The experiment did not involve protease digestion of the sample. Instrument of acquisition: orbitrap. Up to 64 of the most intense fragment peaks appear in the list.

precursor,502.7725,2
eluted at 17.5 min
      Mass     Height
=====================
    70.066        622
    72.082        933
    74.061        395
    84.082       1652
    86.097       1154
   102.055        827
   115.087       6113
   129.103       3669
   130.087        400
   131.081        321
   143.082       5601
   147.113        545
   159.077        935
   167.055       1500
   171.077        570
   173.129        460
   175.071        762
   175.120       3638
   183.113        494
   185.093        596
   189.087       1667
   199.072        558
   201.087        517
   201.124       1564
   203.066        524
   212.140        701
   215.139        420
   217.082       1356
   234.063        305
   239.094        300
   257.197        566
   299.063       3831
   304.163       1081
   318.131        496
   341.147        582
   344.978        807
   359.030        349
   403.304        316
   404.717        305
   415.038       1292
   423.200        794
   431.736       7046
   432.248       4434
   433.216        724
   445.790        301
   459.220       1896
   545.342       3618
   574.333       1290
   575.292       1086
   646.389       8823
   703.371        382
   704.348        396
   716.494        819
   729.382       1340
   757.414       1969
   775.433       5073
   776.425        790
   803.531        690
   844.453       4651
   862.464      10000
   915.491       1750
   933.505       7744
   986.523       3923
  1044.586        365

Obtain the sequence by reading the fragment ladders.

Given a precursor m/z of 502.7725 and a charge of 2+, the neutral mass equals 1003.530 Da.

Start at 19.018 (water plus a proton) and follow the y series from the C-terminus:
y1 175.120: +156.102 = R
y2 304.163: +129.043 = E
y4 545.342: +241.179 = a gap, perhaps K + L/I
y5 646.389: +101.047 = T
y6 775.433: +129.044 = E
y7 862.464: +87.031 = S
y8 933.505: +71.041 = A
Subtract the last y ion from the whole peptide (MH+): 71.03 = A

What the steps support is AASET[241.179]ER; they leave the rest open.

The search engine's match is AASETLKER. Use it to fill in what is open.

241.179 = LK (calculated 241.179)
Total: 1003.530 Da calculated, 1003.530 Da from the precursor.

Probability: 0.99
Peaks accounted for: y(1) = 175.120, y(2) = 304.163, y(4) = 545.342, y(5) = 646.389, y(6) = 775.433, y(7) = 862.464, y(7)++ = 431.736, y(8) = 933.505, b(2) = 143.082, y(7)-H2O = 844.453, y(8)-H2O = 915.491, b(4)-H2O = 341.147, a(2) = 115.087, int. AS-CO = 131.081, int. AS = 159.077, int. SE-CO = 189.087, int. SE-H2O = 199.072, int. TL = 215.139, int. SE = 217.082, int. SET = 318.131, immonium T = 74.061, immonium K-NH3 = 84.082, immonium L/I = 86.097, immonium E = 102.055